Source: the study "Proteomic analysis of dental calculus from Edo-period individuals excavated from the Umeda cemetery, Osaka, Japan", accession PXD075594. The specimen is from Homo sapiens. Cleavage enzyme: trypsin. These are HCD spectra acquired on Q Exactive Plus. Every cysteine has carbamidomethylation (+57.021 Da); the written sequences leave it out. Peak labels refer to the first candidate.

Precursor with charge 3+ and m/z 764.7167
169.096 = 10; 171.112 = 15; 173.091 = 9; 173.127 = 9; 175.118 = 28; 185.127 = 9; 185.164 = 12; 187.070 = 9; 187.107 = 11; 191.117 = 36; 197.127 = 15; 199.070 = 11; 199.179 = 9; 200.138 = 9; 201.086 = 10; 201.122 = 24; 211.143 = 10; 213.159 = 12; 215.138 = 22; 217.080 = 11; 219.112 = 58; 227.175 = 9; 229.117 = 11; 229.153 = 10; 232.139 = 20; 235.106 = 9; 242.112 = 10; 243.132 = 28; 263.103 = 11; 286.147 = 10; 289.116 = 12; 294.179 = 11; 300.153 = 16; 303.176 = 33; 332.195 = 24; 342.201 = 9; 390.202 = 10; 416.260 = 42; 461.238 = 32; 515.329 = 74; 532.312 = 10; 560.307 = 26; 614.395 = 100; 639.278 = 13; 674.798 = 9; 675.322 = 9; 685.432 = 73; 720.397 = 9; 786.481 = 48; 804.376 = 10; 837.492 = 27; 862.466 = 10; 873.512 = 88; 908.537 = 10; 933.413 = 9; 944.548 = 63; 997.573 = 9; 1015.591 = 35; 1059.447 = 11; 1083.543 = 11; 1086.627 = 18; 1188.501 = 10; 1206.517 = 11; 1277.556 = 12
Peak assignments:
y1	175.12
y2	232.14
y3	303.18
y4	416.26
y5	515.33
y6	614.40
y7	685.43
y8	786.48
y9	873.51
y10	944.55
y11	1015.59
y12	1086.63
b2	219.11
b3	332.20
b4	461.24
b5	560.31
b7	804.38
b8	933.41
b11	1206.52
b12	1277.56
y3-NH3	286.15
y11-H2O	997.57
b10-H2O	1059.45
b11-H2O	1188.50
a2	191.12
a5	532.31
AV internal	171.11
TA internal	173.09
IA internal	185.13
VI-CO internal	185.16
EG internal	187.07
SE-H2O internal	199.07
EA internal	201.09
EV-CO internal	201.12
VI internal	213.16
LE-CO internal	215.14
SE internal	217.08
EV internal	229.12
LE internal	243.13
LEV internal	342.20
FLE internal	390.20
Interpretation: AFLEVN[Deamidated]EEGSEAAASTAVVIAGR [almost certain]
Molecular formula: C98H158N26O37
Intensity explained: 81%
From protein: Antithrombin-III (SERPINC1, P01008)
Protein's organism: Homo sapiens
Measured neutral mass: 2291.128 Da
Order not fixed by the main ion series: A1-F2, N6-E7, G9-E11